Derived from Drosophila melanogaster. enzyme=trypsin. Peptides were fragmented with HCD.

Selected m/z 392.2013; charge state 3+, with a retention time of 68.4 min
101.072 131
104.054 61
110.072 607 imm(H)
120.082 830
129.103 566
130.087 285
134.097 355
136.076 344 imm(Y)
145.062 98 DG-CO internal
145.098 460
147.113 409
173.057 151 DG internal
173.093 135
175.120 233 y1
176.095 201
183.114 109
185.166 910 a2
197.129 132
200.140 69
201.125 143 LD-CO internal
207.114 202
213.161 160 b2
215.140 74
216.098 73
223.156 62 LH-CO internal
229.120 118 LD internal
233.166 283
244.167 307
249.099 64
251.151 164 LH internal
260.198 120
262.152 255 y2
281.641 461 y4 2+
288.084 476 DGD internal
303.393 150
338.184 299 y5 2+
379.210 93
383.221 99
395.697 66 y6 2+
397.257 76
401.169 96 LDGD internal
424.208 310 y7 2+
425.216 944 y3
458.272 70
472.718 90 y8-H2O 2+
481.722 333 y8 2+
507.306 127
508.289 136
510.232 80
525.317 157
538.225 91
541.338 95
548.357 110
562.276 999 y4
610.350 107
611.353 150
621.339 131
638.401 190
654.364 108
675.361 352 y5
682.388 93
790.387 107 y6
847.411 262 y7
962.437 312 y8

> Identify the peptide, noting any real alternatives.
VLDGDLHYSR, probability 0.99